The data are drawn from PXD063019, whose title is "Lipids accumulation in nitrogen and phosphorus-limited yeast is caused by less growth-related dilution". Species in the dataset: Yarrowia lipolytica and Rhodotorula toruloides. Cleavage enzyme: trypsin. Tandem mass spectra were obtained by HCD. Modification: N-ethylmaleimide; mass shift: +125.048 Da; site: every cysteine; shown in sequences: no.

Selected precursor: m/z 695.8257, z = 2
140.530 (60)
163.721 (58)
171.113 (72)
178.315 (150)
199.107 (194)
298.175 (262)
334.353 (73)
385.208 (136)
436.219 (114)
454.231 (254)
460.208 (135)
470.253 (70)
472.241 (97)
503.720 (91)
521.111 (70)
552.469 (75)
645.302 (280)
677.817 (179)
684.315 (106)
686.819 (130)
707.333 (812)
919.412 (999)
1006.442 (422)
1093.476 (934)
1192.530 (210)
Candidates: {"TPVSSPDPSSSSSR": "99%"}
Modified residues: none
Monoisotopic mass: 1389.6372 Da
Precursor error: -0.3 ppm
Share of listed intensity explained: 88%
Bond coverage: 7 of 13
Protein: Bi-functional protein secreted alpha-amylase/dextrinase (AAT19DRAFT_8903, A0A2T0AII7)
Specificity: one end was not made by the enzyme
Annotated peaks:
140.530 (60) "unknown"
163.721 (58) "unknown"
171.113 (72) "a2"
178.315 (150) "unknown"
199.107 (194) "b2"
298.175 (262) "b3"
334.353 (73) "unknown"
385.208 (136) "b4"
436.219 (114) "y4"
454.231 (254) "b5-H2O"
460.208 (135) "y9^2"
470.253 (70) "unknown"
472.241 (97) "b5"
503.720 (91) "y10^2"
521.111 (70) "unknown"
552.469 (75) "unknown"
645.302 (280) "y13^2"
677.817 (179) "unknown"
684.315 (106) "b7"
686.819 (130) "p-H2O^2"
707.333 (812) "y7"
919.412 (999) "y9"
1006.442 (422) "y10"
1093.476 (934) "y11"
1192.530 (210) "y12"